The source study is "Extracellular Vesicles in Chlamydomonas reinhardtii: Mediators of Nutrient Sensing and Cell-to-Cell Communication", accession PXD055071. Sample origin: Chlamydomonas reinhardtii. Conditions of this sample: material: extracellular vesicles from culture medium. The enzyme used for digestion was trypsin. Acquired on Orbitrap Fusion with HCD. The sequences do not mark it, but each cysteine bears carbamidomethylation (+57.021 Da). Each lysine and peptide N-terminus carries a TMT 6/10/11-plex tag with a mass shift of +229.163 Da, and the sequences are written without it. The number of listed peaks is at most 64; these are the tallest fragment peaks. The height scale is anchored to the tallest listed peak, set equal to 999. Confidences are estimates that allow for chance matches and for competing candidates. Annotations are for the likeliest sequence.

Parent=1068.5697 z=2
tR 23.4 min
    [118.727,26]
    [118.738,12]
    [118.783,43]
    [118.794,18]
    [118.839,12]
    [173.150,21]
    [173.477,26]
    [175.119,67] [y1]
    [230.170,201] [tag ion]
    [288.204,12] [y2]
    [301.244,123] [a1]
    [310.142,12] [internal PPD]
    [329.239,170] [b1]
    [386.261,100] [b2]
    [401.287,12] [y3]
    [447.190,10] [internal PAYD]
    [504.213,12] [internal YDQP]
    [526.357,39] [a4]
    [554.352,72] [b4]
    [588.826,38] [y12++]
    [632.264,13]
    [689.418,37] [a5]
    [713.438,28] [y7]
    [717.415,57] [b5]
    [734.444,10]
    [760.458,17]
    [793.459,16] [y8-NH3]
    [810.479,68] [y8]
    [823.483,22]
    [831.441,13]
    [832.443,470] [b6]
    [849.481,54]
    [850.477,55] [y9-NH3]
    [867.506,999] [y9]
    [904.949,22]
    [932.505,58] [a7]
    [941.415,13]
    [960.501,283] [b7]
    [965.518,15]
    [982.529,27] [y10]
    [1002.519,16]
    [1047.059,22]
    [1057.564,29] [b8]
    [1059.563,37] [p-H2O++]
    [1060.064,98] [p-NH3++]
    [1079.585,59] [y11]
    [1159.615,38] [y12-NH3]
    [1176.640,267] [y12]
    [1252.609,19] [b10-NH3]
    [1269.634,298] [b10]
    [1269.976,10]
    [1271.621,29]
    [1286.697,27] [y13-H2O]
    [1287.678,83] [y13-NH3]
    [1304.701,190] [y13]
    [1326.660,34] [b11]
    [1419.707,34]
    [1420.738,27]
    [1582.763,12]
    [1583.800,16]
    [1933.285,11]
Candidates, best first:
1. VGPAYDQPPDGPPGGTILR	99%
Theoretical neutral mass: 2135.1214 Da; Precursor error: +1.6 ppm; Protein match: Pherophorin domain-containing protein (CHLRE_09g404201v5, A0A2K3DCL5); Residues: 109-127; Measured neutral mass: 2135.125 Da; Stretches of unproven order: P3-A4, P13-T16